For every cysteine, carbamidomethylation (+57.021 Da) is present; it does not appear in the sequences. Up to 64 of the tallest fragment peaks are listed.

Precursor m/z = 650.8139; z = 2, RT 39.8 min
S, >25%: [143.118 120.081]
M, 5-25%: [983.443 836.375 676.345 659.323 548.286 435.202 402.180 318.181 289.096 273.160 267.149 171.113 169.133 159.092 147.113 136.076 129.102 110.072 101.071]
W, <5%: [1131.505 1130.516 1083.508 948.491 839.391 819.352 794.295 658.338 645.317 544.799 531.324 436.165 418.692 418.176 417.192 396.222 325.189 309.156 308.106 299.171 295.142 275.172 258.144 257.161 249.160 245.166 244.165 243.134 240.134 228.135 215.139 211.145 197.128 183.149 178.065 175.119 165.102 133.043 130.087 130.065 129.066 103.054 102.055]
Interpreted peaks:
Imm-Q 101.071
Imm-F 120.081
y1-H2O 129.102
y1-NH3 130.087
Imm-C(cam) 133.043
a2 143.118
y1 147.113
b2 171.113
y2-H2O 257.161
y2-NH3 258.144
internal-FF-CO 267.149
y2 275.172
internal-CQ 289.096
internal-FF 295.142
internal-FC 308.106
b3 318.181
internal-CQI 402.180
y3-H2O 417.192
y3-NH3 418.176
y6^2 418.692
y3 435.202
internal-FCQ 436.165
y4 548.286
y5-NH3 659.323
y5 676.345
y6-NH3 819.352
y6 836.375
y7 983.443
y8 1130.516
Candidate peptides:
  GLFFCQICQK, high, 99%
Monoisotopic mass: 1299.6104 Da
Mass error: +2.2 ppm
Intensity explained: 73%
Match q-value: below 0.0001
Source protein: Structure-specific endonuclease subunit SLX4 (SLX4, Q8IY92)
Taxon: Homo sapiens
Observed mass: 1299.613 Da

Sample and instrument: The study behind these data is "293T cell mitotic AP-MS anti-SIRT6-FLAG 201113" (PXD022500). Organism(s): Homo sapiens. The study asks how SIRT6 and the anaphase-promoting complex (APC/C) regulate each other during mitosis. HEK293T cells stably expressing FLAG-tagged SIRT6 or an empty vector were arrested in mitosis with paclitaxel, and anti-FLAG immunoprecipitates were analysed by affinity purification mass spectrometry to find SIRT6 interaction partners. Recorded for this sample: strain: HEK293T; material: cells; treatment: paclitaxel (mitotic arrest); time: mitosis; medium: DMEM with 10% fetal bovine serum; extract: anti-FLAG immunoprecipitation, in-gel digest. Peptides were generated by digestion with trypsin. Fragmentation: HCD; instrument: Q Exactive HF.